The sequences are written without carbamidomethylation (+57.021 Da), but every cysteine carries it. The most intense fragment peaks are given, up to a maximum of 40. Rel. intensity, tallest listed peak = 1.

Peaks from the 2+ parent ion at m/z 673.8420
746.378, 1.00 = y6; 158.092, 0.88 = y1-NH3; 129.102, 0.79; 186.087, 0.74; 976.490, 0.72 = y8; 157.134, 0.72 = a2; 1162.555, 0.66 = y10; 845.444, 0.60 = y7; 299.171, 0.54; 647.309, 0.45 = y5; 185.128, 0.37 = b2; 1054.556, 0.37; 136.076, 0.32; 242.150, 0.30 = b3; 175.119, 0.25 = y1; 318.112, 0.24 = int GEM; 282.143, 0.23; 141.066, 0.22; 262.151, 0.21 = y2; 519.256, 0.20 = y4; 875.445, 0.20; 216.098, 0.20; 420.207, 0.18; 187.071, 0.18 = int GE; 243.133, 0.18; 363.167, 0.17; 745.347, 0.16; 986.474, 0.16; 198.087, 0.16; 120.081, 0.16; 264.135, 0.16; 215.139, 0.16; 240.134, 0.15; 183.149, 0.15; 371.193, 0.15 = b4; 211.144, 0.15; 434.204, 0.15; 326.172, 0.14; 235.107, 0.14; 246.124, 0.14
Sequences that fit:
  ALGEMVVQQESR - 99%
Calculated monoisotopic mass: 1345.6660 Da
Precursor mass error: +2.6 ppm
Explained intensity: 53%
Bond coverage: 9 of 11
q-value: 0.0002
Observed mass: 1345.669 Da
Order not shown by the fragments: A1-L2, Q9-E10

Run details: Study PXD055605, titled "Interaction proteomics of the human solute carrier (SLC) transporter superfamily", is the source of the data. The sample was sourced from Homo sapiens. Experimental condition: strain: HEK 293 Jump In T-REx; material: cells; genotype: overexpression of strep-HA-tagged SLC15A3; treatment: doxycycline induction; dose: 1 µg/mL doxycycline; time: 24 h induction; medium: high-glucose DMEM with 10% FBS; extract: StrepTactin affinity purification. The protease here was trypsin. Which instrument and fragmentation? Q Exactive and HCD.